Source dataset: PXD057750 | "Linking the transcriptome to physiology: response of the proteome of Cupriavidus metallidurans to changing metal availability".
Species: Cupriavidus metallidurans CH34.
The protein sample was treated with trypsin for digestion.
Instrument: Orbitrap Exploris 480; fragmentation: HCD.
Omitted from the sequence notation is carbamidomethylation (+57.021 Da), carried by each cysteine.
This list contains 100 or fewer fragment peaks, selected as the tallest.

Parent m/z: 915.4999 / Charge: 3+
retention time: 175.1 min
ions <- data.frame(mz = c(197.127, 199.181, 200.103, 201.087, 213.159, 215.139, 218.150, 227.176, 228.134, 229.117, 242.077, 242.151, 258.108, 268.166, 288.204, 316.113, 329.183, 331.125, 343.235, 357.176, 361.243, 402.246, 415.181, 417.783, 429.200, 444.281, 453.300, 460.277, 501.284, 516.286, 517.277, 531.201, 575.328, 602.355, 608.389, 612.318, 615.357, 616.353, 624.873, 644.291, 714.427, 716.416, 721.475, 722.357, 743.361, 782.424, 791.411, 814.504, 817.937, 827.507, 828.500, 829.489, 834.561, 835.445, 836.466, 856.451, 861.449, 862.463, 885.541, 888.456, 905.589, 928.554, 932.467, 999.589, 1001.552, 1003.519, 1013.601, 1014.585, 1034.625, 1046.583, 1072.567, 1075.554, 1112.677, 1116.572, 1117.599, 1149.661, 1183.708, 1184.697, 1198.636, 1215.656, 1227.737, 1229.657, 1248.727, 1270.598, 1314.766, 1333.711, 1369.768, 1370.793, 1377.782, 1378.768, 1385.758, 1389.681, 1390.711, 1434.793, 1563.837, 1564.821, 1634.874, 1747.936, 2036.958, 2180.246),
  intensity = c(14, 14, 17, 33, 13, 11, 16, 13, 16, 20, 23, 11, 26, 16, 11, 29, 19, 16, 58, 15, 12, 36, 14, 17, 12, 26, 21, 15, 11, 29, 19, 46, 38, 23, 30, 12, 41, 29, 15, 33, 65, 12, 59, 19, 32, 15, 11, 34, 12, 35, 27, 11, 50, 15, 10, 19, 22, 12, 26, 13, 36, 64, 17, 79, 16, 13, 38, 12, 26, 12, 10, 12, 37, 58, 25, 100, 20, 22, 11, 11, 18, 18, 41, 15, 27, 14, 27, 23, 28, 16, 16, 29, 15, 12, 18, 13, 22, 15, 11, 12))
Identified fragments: {"343.235": "y3", "444.281": "y4", "602.355": "y6", "814.504": "y8", "885.541": "y9", "1013.601": "y10", "1227.737": "y12", "1314.766": "y13", "1001.552": "y19²⁺", "331.125": "b4", "531.201": "b6", "644.291": "b7", "743.361": "b8", "856.451": "b9", "242.077": "b3-H2O"}
Best candidate: DSGAEAIVILENFASTLQAVLSATPVK
Confidence: 0.99
Modified residues: none
Molecular formula: C122H202N30O41
Precursor error: +4.9 ppm
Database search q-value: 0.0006
Protein: Long-chain-fatty-acid--CoA ligase (fadD, Q1LIK6)
Residues: 118-144
Organism: Cupriavidus metallidurans
Precursor neutral mass: 2743.478 Da
Likely also present: AGRPLLIIAEDVEGEALATLVVNNIR (3+), giving y2 288.204, y3 402.246, y4 516.286, b6 608.389, y5 615.357, y6 714.427, b7 721.475, y7 827.507, b8 834.561, b9 905.589, y8 928.554, y10 1112.677, b11 1149.661, b12 1248.727, b13 1377.782, b14 1434.793, b15 1563.837, b16 1634.874